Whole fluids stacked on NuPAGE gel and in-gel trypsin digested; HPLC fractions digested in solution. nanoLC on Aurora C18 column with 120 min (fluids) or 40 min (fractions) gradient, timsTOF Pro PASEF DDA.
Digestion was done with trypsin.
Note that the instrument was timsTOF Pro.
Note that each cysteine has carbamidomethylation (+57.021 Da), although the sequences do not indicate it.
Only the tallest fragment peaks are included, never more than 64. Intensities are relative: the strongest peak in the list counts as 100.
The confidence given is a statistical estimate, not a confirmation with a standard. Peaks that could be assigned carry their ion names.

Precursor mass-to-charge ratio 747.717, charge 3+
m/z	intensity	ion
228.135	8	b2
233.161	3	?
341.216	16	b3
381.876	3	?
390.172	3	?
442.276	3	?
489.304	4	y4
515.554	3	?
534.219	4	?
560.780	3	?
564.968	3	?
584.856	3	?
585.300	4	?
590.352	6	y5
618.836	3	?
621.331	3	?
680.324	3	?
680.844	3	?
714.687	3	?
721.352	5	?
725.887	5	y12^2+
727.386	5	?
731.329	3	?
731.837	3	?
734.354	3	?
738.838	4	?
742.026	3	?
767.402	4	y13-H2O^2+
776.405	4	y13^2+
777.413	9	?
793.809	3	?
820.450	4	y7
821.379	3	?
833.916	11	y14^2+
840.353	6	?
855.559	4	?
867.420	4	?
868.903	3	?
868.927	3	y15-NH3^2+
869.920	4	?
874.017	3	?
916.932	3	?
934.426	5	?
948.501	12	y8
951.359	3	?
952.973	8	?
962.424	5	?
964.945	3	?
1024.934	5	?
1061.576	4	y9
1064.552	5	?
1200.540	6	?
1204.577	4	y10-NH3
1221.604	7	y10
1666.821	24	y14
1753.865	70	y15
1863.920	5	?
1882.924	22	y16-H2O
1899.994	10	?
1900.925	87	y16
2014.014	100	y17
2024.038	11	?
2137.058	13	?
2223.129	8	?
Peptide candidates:
1. NLLFSDTTKCLQETTQTLK | almost certain
Order not shown by the fragments: N1-L2, T8-K9, E13-T14, Q16-K19